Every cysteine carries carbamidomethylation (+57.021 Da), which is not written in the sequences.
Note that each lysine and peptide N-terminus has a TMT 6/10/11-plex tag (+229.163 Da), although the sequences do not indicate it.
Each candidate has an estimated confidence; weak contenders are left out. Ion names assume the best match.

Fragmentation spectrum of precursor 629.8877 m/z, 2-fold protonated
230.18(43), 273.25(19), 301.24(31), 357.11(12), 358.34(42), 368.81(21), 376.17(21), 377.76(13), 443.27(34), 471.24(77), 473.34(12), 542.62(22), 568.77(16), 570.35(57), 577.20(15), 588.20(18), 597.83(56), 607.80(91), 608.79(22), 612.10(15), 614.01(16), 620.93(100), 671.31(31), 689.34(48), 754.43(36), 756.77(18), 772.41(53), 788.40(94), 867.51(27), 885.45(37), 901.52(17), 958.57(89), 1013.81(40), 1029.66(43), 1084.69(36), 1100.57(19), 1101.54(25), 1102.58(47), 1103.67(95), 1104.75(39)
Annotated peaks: 588.20 is y5 | 689.34 is y6 | 788.40 is y7 | 901.52 is y8 | 958.57 is y9 | 301.24 is b1 | 358.34 is b2 | 471.24 is b3 | 570.35 is b4 | 671.31 is b5 | 772.41 is b6 | 885.45 is b7 | 1084.69 is b9 | 357.11 is y3-NH3 | 754.43 is b6-H2O | 867.51 is b7-H2O | 273.25 is a1 | 443.27 is a3 | 620.93 is prec-H2O++
Ranked matches:
- AGIVTTLQAR, near certain
Modifications: only the fixed ones; Calculated mass: 1257.7608 Da; Explained intensity: 55%; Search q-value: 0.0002; Protein match: DNA replication licensing factor MCM2 (PAPYR_1114, A0ABQ8UVI4); Position in protein: 1401-1410; Observed mass: 1257.761 Da

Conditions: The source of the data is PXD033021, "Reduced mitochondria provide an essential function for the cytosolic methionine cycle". The analysed material came from Paratrimastix pyriformis. The proteins underwent trypsin digestion. Fragmentation: CID; instrument: Orbitrap Fusion. Fragment tolerance: 0.5 m/z.